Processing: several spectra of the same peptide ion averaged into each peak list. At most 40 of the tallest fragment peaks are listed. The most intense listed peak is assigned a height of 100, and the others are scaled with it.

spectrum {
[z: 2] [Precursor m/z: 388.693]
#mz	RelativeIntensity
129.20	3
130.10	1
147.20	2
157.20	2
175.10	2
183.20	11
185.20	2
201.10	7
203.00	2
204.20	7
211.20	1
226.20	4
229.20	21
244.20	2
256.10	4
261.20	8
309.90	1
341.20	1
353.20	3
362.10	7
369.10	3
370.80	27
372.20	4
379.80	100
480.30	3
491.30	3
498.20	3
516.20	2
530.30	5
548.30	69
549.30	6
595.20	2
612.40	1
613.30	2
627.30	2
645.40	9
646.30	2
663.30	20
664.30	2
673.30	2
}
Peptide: LDGTENK, 99%
Molecular formula: C31H53N9O14; Theoretical neutral mass: 775.3712 Da; Intensity explained: 75%; Cleavages seen: 5 of 6; From protein: Enolase 1-1 (eno101, P40370); Order not shown by the fragments: T4-E5
Identified fragments:
147.20	y1
261.20	y2
491.30	y4
548.30	y5
663.30	y6
229.20	b2
516.20	b5
129.20	y1-H2O
372.20	y3-H2O
530.30	y5-H2O
645.40	y6-H2O
498.20	b5-H2O
613.30	b6-NH3
201.10	a2
379.80	parent-H2O++
549.30	y5 13C
664.30	y6 13C

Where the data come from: Species: Schizosaccharomyces pombe. Fragmentation used: CID. Fragment masses are of low resolution, good to about 0.5 m/z.